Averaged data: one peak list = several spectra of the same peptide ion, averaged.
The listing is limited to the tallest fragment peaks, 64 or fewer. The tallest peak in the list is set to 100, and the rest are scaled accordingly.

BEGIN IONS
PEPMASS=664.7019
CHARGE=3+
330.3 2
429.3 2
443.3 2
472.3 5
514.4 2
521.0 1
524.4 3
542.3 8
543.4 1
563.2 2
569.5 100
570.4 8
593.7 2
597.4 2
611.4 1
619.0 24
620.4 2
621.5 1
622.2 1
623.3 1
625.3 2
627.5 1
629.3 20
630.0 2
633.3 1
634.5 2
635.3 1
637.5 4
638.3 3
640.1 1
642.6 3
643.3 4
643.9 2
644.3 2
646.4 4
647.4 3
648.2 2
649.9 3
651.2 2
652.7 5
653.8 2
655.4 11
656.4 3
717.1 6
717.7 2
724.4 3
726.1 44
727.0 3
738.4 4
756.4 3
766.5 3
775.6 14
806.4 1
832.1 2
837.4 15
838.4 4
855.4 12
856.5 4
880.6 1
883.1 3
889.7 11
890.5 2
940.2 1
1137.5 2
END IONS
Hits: {"ITDLVLTVPPHFNELQR": "99%"}
Mods: none
Elemental formula: C91H146N24O26
Theoretical neutral mass: 1991.0840 Da
Bonds covered: 8 of 16
From protein: Heat shock protein 70 homolog lhs1 (SPAC1F5.06, Q10061)
Taxon: Schizosaccharomyces pombe
Interpreted peaks:
m/z 472.3: y7(2+)
m/z 524.4: b5-H2O
m/z 542.3: b5
m/z 543.4: b5+i
m/z 569.5: y9(2+)
m/z 619.0: y10(2+)
m/z 637.5: b6-H2O
m/z 655.4: b6
m/z 656.4: b6+i
m/z 724.4: b13(2+)
m/z 726.1: y12(2+)
m/z 738.4: b7-H2O
m/z 756.4: b7
m/z 775.6: y13(2+)
m/z 837.4: b8-H2O or b15-NH3(2+)
m/z 855.4: b8
m/z 856.5: b8+i
m/z 889.7: y15(2+)

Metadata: The sample analysed here came from Schizosaccharomyces pombe. Ion dissociation was performed by CID. Fragment masses are of low resolution, good to about 0.5 m/z.